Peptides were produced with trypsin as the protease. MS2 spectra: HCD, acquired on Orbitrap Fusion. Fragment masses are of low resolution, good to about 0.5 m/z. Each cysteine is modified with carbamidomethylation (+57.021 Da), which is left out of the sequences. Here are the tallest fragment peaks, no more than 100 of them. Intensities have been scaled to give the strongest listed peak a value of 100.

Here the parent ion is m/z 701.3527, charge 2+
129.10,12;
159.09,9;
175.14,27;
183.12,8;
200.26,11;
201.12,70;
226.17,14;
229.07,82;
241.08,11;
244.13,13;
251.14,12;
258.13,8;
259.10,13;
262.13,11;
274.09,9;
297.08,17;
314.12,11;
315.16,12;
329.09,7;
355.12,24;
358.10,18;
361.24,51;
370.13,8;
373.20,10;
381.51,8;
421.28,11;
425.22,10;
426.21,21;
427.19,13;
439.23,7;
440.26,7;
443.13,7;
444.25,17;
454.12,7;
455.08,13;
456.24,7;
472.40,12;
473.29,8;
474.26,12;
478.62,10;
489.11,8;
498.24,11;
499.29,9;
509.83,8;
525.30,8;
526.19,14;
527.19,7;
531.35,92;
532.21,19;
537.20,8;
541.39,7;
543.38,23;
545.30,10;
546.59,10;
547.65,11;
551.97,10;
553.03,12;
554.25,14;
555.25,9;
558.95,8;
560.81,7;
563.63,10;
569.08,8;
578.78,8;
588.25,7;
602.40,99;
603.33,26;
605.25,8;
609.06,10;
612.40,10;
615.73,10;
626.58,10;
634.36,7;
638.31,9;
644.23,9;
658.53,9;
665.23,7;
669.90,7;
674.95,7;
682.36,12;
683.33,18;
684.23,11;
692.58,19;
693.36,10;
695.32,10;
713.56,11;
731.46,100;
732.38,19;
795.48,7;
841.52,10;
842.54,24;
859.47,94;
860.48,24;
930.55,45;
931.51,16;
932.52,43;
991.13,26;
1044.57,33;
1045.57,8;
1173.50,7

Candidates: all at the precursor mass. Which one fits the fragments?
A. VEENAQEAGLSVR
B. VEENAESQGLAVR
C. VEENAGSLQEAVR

Candidate A. How many b and y ions does each candidate match? 15 for A, 10 for B and 12 for C.

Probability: 99%
Annotated peaks:
- 175.14: y1
- 201.12: a2
- 229.07: b2
- 274.09: y2
- 358.10: b3
- 361.24: y3
- 444.25: a4
- 454.12: b4-H2O
- 474.26: y4
- 525.30: b5-H2O
- 526.19: b5-NH3
- 531.35: y5
- 532.21: y5 M+1
- 543.38: b5
- 602.40: y6
- 603.33: y6 M+1
- 692.58: parent-H2O++
- 731.46: y7
- 732.38: y7 M+1
- 841.52: y8-H2O
- 859.47: y8
- 860.48: y8 M+1
- 930.55: y9
- 931.51: y9 M+1
- 1044.57: y10
- 1045.57: y10 M+1
- 1173.50: y11